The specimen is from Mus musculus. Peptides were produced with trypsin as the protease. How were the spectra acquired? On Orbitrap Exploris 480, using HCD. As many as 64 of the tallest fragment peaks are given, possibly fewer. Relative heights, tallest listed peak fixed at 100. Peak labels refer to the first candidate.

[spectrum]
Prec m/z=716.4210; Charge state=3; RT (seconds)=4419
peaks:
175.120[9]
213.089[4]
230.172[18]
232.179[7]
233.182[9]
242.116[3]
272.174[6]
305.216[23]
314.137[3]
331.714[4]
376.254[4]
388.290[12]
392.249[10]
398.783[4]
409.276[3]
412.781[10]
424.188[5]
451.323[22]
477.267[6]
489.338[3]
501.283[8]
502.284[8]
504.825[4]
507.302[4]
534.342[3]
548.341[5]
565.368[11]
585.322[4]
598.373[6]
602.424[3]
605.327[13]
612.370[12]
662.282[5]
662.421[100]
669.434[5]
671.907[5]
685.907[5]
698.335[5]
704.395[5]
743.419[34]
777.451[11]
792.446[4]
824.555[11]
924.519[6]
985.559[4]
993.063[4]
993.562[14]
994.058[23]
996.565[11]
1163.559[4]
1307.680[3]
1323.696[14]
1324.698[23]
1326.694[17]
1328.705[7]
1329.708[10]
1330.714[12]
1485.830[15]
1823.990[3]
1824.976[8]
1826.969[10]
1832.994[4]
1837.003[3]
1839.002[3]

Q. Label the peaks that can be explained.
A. y1 +K(+304.21) 451.323, y2 +N 565.368, y3 +P 662.421, y3²⁺ 331.714, y4 +D 777.451, y5 +F 924.519, y9 1323.696, b1 +(+304.21)-S 392.249, b2 +K(+304.21) 824.555, b2²⁺ 412.781, b4²⁺ +PS 504.825, b5²⁺ +S 548.341, b6²⁺ +Q 612.370, b7²⁺ +F 685.907, b8 +D 1485.830, b8²⁺ 743.419, DP internal 213.089, PSSQFD internal 662.282, cleaved tag 305.216, y9 iso1 1324.698

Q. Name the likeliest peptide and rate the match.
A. (+304.21)-SK(+304.21)PSSQFDPNK(+304.21)
P(correct): 0.99